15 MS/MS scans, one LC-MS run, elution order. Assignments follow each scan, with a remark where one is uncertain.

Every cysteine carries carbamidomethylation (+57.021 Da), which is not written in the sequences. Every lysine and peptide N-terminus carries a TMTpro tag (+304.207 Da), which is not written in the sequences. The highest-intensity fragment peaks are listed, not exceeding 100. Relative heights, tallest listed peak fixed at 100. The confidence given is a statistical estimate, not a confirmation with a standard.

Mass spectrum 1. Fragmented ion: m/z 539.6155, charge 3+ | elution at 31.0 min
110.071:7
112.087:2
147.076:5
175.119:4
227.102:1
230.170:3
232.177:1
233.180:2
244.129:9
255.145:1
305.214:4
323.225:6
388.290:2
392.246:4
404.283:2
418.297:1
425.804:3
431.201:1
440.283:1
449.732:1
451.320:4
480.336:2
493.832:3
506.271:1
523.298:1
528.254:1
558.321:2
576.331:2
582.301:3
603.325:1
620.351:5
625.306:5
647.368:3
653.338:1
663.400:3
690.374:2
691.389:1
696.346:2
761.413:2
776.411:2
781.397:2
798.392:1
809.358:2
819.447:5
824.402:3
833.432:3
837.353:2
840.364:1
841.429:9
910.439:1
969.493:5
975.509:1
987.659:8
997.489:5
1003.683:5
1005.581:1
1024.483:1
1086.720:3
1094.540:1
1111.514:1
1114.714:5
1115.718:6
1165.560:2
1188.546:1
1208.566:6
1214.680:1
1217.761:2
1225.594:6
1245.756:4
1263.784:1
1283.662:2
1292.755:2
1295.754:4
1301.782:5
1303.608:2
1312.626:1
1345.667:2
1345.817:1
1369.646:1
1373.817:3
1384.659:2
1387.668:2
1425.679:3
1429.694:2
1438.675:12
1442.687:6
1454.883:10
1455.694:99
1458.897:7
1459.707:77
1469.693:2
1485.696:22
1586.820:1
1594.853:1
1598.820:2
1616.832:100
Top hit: SPSAEGAAPPPGPR, carrying a sodium ion in place of a proton (+21.982 Da) at an undetermined site - 0.40; alternatively something else - 0.60
Identified fragments: {"prec": 1616.832, "y13": 1225.594, "y13-17": 1208.566, "y6": 620.351, "y9": 819.447, "b8": 997.489, "a8": 969.493, "y1": 175.119, "tag ion": 305.214, "b1": 392.246, "b4": 647.368, "b12": 1345.667, "b3": 576.331, "R-17 immonium": 112.087, "b3-18": 558.321, "y5": 523.298, "b9": 1094.540, "y2-17": 255.145, "b5": 798.392, "y11-17": 1024.483, "y6-17": 603.325, "y12-17": 1111.514, "y7": 691.389, "y5-17": 506.271}

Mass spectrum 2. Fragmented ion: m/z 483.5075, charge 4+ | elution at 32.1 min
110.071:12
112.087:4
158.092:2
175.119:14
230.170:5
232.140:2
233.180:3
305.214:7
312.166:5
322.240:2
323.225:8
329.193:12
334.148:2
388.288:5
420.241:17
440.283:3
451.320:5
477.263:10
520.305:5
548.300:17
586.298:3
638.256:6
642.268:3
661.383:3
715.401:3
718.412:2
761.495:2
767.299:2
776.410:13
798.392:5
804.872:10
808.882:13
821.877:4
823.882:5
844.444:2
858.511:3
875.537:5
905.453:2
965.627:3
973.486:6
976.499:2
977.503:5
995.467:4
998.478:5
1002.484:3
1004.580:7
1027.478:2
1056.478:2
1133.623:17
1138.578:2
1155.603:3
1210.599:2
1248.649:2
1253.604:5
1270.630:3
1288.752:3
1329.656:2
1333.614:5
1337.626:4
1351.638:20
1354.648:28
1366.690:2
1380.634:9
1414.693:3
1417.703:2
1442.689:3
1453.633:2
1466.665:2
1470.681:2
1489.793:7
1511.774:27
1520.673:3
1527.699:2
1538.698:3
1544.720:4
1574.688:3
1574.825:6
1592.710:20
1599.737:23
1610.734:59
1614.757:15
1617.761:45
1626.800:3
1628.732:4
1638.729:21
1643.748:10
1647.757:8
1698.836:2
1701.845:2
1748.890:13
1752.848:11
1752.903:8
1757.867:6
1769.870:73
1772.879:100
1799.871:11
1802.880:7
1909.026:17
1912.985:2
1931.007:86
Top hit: DGALDEENKPGR and a sodium ion in place of a proton (+21.982 Da), position not fixed by the fragments - 0.90
Identified fragments: {"prec": 1931.007, "y11": 1511.774, "b3": 548.300, "y7": 1133.623, "b1": 420.241, "y1": 175.119, "y3": 329.193, "b2": 477.263, "tag ion": 305.214, "y6": 1004.580, "y5": 875.537, "y3-17": 312.166, "y8-17": 1253.604, "a3": 520.305, "b5": 798.392, "R-17 immonium": 112.087, "y8": 1270.630, "b4": 661.383, "y5-17": 858.511, "y4": 761.495, "y1-17": 158.092, "y2": 232.140, "y9-17": 1366.690, "b7": 1056.478}

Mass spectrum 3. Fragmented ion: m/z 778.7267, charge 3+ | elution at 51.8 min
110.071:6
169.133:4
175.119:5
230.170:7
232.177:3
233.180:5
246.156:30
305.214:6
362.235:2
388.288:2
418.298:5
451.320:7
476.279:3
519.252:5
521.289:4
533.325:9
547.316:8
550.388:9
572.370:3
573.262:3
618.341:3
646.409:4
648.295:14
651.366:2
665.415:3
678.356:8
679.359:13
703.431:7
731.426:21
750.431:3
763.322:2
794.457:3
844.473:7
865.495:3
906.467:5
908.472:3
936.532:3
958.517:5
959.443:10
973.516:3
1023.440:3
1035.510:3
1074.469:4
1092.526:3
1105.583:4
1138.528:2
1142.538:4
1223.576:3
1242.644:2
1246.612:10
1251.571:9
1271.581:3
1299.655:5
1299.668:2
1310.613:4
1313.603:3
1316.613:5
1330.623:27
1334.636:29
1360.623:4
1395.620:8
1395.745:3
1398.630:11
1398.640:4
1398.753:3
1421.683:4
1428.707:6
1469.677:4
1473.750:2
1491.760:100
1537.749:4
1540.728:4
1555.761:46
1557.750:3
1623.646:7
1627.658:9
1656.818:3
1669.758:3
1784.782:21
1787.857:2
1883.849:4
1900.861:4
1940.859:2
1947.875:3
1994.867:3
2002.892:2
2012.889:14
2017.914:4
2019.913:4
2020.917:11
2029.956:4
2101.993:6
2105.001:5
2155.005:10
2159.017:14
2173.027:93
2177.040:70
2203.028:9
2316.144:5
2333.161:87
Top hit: no confident match

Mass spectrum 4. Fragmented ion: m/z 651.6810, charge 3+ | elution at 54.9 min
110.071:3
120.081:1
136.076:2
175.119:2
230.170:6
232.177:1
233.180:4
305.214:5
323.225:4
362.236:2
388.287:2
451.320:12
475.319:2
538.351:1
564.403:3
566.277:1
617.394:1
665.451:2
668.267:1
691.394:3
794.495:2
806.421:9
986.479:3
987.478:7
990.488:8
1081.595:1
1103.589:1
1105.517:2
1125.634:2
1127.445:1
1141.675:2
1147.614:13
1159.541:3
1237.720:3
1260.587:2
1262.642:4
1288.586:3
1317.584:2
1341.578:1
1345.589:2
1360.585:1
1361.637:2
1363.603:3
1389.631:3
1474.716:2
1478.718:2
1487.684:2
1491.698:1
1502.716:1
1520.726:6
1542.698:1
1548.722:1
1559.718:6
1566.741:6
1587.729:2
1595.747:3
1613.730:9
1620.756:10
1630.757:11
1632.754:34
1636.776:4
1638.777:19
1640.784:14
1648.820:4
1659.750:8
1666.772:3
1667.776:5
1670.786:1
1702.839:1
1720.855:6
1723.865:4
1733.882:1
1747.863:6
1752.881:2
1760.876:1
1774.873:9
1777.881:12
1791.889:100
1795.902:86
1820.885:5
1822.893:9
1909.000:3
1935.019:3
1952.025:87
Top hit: no confident match

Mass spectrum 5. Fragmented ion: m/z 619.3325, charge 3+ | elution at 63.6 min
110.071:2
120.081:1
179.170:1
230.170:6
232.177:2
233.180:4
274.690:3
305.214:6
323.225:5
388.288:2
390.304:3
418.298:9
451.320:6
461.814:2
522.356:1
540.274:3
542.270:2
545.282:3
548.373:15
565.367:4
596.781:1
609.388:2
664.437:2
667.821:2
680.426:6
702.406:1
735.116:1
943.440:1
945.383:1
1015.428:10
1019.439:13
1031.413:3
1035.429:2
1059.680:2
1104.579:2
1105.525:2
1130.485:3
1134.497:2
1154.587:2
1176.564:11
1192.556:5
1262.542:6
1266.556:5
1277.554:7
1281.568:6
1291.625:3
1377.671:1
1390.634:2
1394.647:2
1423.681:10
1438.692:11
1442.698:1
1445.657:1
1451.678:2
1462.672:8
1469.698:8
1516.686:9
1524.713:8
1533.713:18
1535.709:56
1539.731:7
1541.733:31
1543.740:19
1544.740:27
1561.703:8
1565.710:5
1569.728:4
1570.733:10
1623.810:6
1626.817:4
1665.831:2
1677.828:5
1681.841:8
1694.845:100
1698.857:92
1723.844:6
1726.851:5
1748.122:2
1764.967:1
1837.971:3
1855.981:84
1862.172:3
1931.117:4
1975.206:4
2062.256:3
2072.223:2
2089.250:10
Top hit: LFVSGACDASAK, carrying a sodium ion in place of a proton (+21.982 Da) at an undetermined site - 0.40; alternatively something else - 0.60
Identified fragments: {"prec": 1855.981, "y11": 1438.692, "b8": 1176.564, "b1": 418.298, "y1": 451.320, "tag ion": 305.214, "y4": 680.426, "y9": 1192.556, "b2": 565.367, "y10": 1291.625, "a1": 390.304, "b3": 664.437, "y8": 1105.525, "y3": 609.388, "y2": 522.356, "F immonium": 120.081, "y9^2": 596.781}

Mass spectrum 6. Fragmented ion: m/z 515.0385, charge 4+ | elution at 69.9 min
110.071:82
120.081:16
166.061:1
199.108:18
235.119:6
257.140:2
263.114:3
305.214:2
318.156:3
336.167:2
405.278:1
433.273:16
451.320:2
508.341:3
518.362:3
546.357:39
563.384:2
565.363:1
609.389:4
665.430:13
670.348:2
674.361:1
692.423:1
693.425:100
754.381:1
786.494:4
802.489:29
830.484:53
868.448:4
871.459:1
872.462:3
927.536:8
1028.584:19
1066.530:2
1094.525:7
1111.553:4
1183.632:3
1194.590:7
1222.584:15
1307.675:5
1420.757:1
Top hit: QLFHPEQLITGK, carrying a calcium ion in place of two protons (+37.947 Da) at an undetermined site - 0.90
Identified fragments: {"b3": 693.425, "H immonium": 110.071, "b4": 830.484, "b2": 546.357, "a4": 802.489, "F immonium": 120.081, "b1": 433.273, "b7": 1222.584, "a3": 665.430, "b5": 927.536, "b6": 1094.525, "a7": 1194.590, "int HP": 235.119, "y3": 609.389, "y2": 508.341, "a2": 518.362, "a6": 1066.530, "y1": 451.320, "tag ion": 305.214, "a1": 405.278}

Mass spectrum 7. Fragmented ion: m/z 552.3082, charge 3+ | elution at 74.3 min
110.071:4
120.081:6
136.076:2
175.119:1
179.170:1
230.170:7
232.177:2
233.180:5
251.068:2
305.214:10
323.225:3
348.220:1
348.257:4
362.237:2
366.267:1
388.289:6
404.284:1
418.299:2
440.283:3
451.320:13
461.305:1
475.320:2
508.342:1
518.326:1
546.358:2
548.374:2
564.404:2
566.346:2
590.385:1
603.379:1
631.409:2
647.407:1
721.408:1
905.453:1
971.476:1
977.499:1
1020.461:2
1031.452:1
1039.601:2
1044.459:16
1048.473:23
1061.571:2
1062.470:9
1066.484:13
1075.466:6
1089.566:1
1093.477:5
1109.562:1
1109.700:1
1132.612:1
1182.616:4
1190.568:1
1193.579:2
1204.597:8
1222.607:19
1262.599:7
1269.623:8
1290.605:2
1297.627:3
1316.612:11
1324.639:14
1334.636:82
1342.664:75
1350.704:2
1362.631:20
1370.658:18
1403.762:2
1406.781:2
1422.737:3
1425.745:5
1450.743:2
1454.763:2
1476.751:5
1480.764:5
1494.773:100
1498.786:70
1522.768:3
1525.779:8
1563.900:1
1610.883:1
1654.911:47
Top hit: no reliable match

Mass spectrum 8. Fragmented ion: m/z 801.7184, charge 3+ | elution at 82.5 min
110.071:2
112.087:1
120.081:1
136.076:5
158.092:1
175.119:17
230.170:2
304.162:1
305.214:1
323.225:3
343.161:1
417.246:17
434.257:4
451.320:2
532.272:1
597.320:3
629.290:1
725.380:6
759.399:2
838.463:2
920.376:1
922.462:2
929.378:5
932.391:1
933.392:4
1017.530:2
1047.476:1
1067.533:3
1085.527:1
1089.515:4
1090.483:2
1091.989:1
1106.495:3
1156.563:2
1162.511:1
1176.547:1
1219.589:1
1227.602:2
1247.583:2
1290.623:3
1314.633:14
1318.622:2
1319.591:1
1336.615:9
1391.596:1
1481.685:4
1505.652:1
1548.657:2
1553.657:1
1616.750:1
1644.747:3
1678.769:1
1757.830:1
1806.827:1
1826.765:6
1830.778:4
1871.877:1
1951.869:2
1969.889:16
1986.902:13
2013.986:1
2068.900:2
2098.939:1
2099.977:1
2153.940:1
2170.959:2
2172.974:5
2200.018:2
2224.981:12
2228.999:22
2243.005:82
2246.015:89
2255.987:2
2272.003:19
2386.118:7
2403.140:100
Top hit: EYQLNDSAAYYLNDLER plus a sodium ion in place of a proton (+21.982 Da), site not determined - 0.90
Protein: Guanine nucleotide-binding protein G(i) subunit alpha-2 (Gnai2, P04897) | Residues: 146-162 | Protein's organism: Rattus norvegicus
Identified fragments: {"prec": 2403.140, "y1": 175.119, "y3": 417.246, "y16": 1969.889, "y11": 1314.633, "b14": 1986.902, "b3": 725.380, "Y immonium": 136.076, "b6": 1089.515, "b1": 434.257, "b10": 1481.685, "b11": 1644.747, "b2": 597.320, "a9": 1290.623, "b9": 1318.622, "y6": 759.399, "y7": 922.462, "b4": 838.463, "b8": 1247.583, "y13-17": 1548.657, "y10": 1227.602, "y9": 1156.563, "y16-18": 1951.869, "y4": 532.272, "tag ion": 305.214, "y1-17": 158.092, "y2": 304.162, "b13": 1871.877, "y8": 1085.527, "a8": 1219.589, "y15": 1806.827, "int LND": 343.161, "y5-17": 629.290, "R-17 immonium": 112.087, "b7": 1176.547, "a11": 1616.750, "y14": 1678.769, "b12": 1757.830, "b15": 2099.977}

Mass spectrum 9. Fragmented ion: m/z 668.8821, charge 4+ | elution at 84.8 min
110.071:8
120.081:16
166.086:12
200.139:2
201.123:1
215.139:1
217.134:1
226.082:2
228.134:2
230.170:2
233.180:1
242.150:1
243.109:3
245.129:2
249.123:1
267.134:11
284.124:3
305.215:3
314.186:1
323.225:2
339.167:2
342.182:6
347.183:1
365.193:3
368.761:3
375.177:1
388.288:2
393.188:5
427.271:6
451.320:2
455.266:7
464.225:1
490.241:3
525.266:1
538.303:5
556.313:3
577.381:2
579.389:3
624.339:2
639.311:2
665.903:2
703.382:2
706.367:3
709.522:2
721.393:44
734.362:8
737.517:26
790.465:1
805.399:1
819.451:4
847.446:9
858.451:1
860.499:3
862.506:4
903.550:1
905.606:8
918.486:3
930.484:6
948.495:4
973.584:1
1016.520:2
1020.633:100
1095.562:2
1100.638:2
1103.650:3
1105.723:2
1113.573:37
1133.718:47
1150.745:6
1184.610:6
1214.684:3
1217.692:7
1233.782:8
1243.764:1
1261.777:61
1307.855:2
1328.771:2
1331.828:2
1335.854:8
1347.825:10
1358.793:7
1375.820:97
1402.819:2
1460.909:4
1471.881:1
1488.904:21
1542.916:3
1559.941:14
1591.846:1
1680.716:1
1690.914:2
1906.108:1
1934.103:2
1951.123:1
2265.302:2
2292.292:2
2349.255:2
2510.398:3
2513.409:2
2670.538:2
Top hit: KPADLQNLAPGTHPPFITF - 0.99
Chemical formula: C113[13C]14H196N26[15N]4O32 | Protein: Chloride intracellular channel protein (Clic4, G3V8C4) | Residues: 62-80 | Protein's organism: Rattus norvegicus
Identified fragments: {"b4": 1020.633, "b7": 1375.820, "b6": 1261.777, "b5": 1133.718, "y6": 721.393, "y10": 1113.573, "b1": 737.517, "b8": 1488.904, "F immonium": 120.081, "b9": 1559.941, "y1": 166.086, "y2": 267.134, "a7": 1347.825, "a6": 1233.782, "b3": 905.606, "H immonium": 110.071, "b7-17": 1358.793, "int PPFI": 455.266, "int PPF": 342.182, "y11": 1184.610, "int PGTH": 393.188, "a8": 1460.909, "int PAD": 284.124, "y13^2": 706.367, "tag ion": 305.215, "int PGTHP": 490.241, "b9-17": 1542.916, "int QN": 243.109, "int PPFIT": 556.313, "int NL-28": 200.139, "int PF": 245.129, "a5": 1105.723, "y10-18": 1095.562, "y6-18": 703.382, "int NL": 228.134, "int PADLQN": 639.311, "y9": 1016.520, "y5": 624.339, "a1": 709.522, "b13-18": 1934.103, "int LQ": 242.150, "y2-18": 249.123, "b8-17": 1471.881, "b6-18": 1243.764, "int IT": 215.139, "y7": 858.451, "int PF-28": 217.134, "int PADLQ": 525.266}

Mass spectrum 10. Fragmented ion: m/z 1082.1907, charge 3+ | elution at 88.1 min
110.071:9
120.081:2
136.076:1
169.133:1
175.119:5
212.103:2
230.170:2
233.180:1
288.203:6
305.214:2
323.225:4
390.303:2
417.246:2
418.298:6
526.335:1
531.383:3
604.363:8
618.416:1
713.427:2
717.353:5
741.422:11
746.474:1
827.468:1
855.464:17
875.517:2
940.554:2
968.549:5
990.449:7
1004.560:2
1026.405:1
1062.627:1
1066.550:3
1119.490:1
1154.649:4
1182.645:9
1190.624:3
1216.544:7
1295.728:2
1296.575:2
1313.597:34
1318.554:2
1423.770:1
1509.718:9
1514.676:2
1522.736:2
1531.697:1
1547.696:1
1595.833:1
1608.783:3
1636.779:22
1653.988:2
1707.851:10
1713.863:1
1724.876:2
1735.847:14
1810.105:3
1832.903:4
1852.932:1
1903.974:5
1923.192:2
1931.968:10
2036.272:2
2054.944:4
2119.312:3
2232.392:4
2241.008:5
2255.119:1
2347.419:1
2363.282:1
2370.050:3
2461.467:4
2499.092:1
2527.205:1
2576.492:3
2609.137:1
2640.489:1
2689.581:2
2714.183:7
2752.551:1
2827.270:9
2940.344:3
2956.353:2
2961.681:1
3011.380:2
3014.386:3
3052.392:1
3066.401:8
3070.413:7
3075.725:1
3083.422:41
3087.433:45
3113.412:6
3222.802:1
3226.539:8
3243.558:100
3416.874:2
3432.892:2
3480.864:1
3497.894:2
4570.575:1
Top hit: unidentified

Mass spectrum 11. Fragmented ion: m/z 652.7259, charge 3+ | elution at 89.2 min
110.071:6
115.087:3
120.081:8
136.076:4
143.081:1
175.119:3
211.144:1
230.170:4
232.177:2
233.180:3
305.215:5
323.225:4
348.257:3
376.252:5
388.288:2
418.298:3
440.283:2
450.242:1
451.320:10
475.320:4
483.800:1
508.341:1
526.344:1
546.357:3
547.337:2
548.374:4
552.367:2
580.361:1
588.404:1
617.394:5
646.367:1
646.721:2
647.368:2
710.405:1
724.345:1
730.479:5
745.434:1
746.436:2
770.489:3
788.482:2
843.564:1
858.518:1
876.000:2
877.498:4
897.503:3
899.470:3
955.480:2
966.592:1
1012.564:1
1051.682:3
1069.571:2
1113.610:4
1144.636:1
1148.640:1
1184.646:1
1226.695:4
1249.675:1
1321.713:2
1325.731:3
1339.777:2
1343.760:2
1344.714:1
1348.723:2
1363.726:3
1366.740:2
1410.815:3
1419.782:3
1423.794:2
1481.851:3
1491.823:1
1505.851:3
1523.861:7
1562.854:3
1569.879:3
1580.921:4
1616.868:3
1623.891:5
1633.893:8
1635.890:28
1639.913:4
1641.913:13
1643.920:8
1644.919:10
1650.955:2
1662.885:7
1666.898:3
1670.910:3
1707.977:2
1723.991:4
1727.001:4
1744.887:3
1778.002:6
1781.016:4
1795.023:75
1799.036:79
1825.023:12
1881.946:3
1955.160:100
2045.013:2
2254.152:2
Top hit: AVAALLTIPEAEK and a sodium ion in place of a proton (+21.982 Da), position not fixed by the fragments - 0.40; alternatively something else - 0.60
Identified fragments: {"y1": 451.320, "tag ion": 305.215, "b4": 617.394, "b1": 376.252, "b5": 730.479, "y8": 1226.695, "y7": 1113.610, "y12": 1580.921, "b2": 475.320, "b3": 546.357, "y11": 1481.851, "y5": 899.470, "b12": 1505.851, "a1": 348.257, "y10": 1410.815, "y9": 1339.777, "prec-18^3": 646.721, "y6": 1012.564, "b6": 843.564, "y5^2": 450.242, "y2": 580.361}

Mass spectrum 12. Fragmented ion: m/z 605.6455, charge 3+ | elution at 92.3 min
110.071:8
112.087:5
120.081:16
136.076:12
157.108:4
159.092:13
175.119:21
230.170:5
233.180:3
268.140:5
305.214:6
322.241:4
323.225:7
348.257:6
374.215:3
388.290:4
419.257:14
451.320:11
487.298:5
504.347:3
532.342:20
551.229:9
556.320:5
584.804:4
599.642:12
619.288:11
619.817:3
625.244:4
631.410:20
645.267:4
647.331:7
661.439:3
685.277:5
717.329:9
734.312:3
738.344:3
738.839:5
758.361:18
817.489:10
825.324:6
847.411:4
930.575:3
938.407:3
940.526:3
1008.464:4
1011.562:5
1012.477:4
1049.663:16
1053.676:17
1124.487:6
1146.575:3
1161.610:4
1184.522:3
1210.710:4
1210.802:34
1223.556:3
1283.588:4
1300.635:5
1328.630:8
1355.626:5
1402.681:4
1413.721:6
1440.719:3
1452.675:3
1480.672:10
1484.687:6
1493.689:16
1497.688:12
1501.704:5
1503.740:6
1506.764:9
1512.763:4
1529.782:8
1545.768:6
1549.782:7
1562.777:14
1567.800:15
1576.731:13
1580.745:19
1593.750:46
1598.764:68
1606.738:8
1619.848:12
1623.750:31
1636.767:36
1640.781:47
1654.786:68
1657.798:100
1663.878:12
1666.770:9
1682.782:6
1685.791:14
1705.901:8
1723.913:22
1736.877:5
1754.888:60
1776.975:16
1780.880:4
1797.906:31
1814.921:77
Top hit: NIVWIAECIAQR with a calcium ion in place of two protons (+37.947 Da); the site is not settled - 0.75; alternatively something else - 0.25
Identified fragments: {"prec": 1814.921, "y1": 175.119, "b2": 532.342, "b3": 631.410, "b1": 419.257, "W immonium": 159.092, "prec-18^3": 599.642, "b4": 817.489, "b8": 1328.630, "y5": 647.331, "tag ion": 305.214, "a8": 1300.635, "R-17 immonium": 112.087, "y4": 487.298, "y1-18": 157.108, "b10": 1512.763, "y10": 1283.588, "y9": 1184.522, "y3": 374.215, "a2": 504.347, "b5": 930.575}

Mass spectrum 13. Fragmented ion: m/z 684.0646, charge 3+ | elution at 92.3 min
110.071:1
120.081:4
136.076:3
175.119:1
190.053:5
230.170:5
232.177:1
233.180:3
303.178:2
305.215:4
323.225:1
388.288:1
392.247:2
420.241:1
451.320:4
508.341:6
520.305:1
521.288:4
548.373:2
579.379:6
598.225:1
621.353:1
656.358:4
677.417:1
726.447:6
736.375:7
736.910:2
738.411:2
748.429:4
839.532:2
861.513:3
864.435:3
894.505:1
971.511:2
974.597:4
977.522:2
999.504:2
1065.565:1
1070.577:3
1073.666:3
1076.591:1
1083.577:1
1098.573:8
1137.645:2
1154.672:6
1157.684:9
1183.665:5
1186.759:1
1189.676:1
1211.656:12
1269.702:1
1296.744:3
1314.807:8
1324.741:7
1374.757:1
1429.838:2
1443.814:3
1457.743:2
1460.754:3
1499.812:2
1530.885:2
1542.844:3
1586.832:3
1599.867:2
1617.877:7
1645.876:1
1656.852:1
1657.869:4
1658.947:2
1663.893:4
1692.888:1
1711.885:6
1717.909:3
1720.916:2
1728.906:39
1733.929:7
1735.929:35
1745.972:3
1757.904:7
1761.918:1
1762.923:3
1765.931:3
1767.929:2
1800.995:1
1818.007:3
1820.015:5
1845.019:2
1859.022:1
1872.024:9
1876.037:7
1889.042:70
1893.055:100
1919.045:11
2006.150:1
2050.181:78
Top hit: no confident match

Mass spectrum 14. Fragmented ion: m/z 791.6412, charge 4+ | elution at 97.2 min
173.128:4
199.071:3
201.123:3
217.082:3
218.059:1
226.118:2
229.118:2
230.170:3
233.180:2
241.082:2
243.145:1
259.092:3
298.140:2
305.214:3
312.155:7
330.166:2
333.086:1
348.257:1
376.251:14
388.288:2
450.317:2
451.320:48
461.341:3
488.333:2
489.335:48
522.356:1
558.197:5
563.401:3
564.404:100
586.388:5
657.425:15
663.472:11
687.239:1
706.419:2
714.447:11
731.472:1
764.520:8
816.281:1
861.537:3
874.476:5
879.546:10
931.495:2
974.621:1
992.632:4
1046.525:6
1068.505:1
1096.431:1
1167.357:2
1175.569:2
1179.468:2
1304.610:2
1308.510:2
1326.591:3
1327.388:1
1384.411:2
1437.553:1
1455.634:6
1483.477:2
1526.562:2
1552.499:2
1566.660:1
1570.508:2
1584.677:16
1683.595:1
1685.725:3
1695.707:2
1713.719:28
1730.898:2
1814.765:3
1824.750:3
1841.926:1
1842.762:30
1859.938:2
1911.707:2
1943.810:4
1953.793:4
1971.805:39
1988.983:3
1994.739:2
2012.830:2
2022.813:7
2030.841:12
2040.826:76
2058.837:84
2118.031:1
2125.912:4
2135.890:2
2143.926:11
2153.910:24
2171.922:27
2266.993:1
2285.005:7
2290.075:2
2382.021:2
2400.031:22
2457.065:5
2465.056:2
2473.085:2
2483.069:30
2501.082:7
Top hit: AIPAGCGDEEEEEEESILDTVLK with a sodium ion in place of a proton (+21.982 Da); the site is not settled - 0.90
Protein: Complexin-2 (Cplx2, P84087) | Residues: 100-122 | Protein's organism: Rattus norvegicus
Identified fragments: {"y2": 564.404, "b16": 2058.837, "b16-18": 2040.826, "b2": 489.335, "y1": 451.320, "b15": 1971.805, "b14": 1842.762, "b20-18": 2483.069, "b13": 1713.719, "b17": 2171.922, "b17-18": 2153.910, "b19": 2400.031, "b12": 1584.677, "b4": 657.425, "b1": 376.251, "a16": 2030.841, "b5": 714.447, "y3": 663.472, "a17": 2143.926, "y5": 879.546, "y4": 764.520, "b18": 2285.005, "int ESI-18": 312.155, "b20": 2501.082, "b8": 1046.525, "b11": 1455.634, "b3": 586.388, "int PAGCGD": 558.197, "b6": 874.476, "a15": 1943.810, "int SI-28": 173.128, "y6": 992.632, "b15-18": 1953.793, "b14-18": 1824.750, "int ES-18": 199.071, "a2": 461.341, "y5-18": 861.537, "int ES": 217.082, "tag ion": 305.214, "a14": 1814.765, "int EE": 259.092, "int SI": 201.123, "y14": 1988.983, "a13": 1685.725, "int ESI": 330.166, "int EE-18": 241.082, "b13-18": 1695.707, "int LD": 229.118, "y13": 1859.938, "y17": 2290.075, "b19-18": 2382.021, "b9": 1175.569, "int PAG": 226.118, "b7": 931.495, "a20": 2473.085, "b10": 1304.610, "y6-18": 974.621, "y15": 2118.031, "b18-18": 2266.993, "a1": 348.257, "y13-18": 1841.926, "int GC": 218.059, "int CGD": 333.086, "b12-18": 1566.660}

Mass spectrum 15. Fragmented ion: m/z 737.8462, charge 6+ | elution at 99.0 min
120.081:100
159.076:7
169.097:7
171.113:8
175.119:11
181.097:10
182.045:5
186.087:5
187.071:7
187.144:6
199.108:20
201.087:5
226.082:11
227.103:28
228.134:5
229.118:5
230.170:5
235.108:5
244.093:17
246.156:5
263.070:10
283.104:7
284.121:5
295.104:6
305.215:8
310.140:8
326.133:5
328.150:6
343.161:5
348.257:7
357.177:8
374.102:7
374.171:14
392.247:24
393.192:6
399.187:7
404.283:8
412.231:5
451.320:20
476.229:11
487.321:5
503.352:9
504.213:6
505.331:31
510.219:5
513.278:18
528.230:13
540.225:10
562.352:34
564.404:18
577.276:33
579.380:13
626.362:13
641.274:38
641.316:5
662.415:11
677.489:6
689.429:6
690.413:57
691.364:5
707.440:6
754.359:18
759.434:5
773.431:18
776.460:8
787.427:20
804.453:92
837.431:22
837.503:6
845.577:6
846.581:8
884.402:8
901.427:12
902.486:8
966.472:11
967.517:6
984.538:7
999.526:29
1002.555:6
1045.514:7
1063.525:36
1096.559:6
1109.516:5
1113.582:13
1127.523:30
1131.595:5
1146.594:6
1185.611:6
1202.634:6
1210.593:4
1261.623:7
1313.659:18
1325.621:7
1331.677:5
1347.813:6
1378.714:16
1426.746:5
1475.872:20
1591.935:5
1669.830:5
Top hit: SLGQNPTEAELQDM(ox)INEVDADGNGTIDFPEFLTMM(diox)AR - 0.30; alternatively SLGQNPTEAELQDM(ox)INEVDADGNGTIDFPEFLTM(diox)MAR - 0.10; alternatively something else - 0.60
Localization is not certain.
Identified fragments (first sequence): {"F immonium": 120.081, "b5": 804.453, "b4": 690.413, "y5": 641.274, "b3": 562.352, "b2": 505.331, "y9": 1127.523, "int PE": 227.103, "b1": 392.247, "int PT": 199.108, "b5-17": 787.427, "y6": 754.359, "b10-18": 1313.659, "int QD": 244.093, "int FPE": 374.171, "b8-18": 1113.582, "int PTEAE": 528.230, "y7": 901.427, "y1": 175.119, "a4": 662.415, "y4": 540.225, "int DM(ox)": 263.070, "int PT-18": 181.097, "y7-17": 884.402, "a5": 776.460, "int PTE-18": 310.140, "int LG": 171.113, "int LQD": 357.177, "tag ion": 305.215, "b7-18": 984.538, "int GT": 159.076, "int PTEA": 399.187, "int DA": 187.071, "b7": 1002.555, "int PTE": 328.150, "b9-17": 1185.611, "b9": 1202.634, "int LQDM(ox)": 504.213, "int PTEAEL": 641.316, "int EV": 229.118, "b11-18": 1426.746, "b13-18": 1669.830, "b2-18": 487.321, "y9-18": 1109.516, "int EA": 201.087, "y2": 246.156, "int IN": 228.134, "int GQ": 186.087, "b8": 1131.595, "b10": 1331.677, "int NEV": 343.161}

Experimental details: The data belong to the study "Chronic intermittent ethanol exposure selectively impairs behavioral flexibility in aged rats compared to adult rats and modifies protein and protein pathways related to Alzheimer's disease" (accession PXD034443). Species sampled: Rattus norvegicus. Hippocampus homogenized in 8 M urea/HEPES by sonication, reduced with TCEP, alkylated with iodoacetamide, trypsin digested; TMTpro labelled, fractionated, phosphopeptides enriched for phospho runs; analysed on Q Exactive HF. Peptides were generated by digestion with trypsin. Instrument of acquisition: Q Exactive HF.